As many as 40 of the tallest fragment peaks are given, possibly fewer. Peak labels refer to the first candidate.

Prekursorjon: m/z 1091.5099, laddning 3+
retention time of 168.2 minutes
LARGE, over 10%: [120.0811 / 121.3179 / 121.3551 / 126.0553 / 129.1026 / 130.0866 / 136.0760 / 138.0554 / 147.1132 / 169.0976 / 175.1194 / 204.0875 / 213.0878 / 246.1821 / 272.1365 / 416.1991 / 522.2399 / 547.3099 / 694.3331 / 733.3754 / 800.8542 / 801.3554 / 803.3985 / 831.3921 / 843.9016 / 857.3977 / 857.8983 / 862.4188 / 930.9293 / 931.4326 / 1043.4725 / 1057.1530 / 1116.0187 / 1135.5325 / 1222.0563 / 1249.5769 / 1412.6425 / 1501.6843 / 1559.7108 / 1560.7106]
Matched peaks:
| m/z | ion |
|---|---|
| 147.1132 | y1+ +K |
| 246.1821 | y2+ +V |
| 547.3099 | y5+ +ATE |
| 733.3754 | y7+ +GE |
| 862.4188 | y8+ +E |
| 1135.5325 | y10+ +C[Carbamidomethyl]I |
| 1249.5769 | y11+ +N |
| 1412.6425 | y12+ +Y |
| 1559.7108 | y13+ +F |
| 272.1365 | b2+ +RN[Deamidated] |
| 694.3331 | b6+ |
| 831.3921 | b7+ +H |
| 416.1991 | b7++ |
| 1043.4725 | b9+ +PD |
| 522.2399 | b9++ |
| 800.8542 | b14++ |
| 857.3977 | b15++ +I |
| 930.9293 | b16++ +F |
| 129.1026 | y1-H2O+ |
| 130.0866 | y1-NH3+ |
| 803.3985 | a7+ |
| 213.0878 | internal PD |
| 120.0811 | imm F |
| 136.0760 | imm Y |
| 801.3554 | b14++ 13C |
| 857.8983 | b15++ 13C |
| 931.4326 | b16++ 13C |
| 1560.7106 | y13+ 13C |
Interpretation: RN[Deamidated]GFFAHPDPSVC[Carbamidomethyl]NIFYNC[Carbamidomethyl]IEGEATEVK
How sure: 95%
Chemical formula: C144H210N38O46S2
Monoisotopic mass: 3271.4703 Da
Mass error: +11.5 ppm
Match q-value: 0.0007
Protein: Chitin-binding type-2 domain-containing protein (101739926, A0A8R2AIH9)
Species: Bombyx mori
Stretches of unproven order: R1-N2, G3-A6, P8-D9, P10-N14, C19-I20, G22-E23, A24-E26

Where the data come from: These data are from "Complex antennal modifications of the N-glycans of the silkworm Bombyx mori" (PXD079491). This one is from Bombyx mori. Experimental condition: extract: HILIC glycopeptide enrichment, trypsin in-solution digest. Enzyme: trypsin. The peptide ions were fragmented by HCD; the mass spectrometer was Q Exactive HF.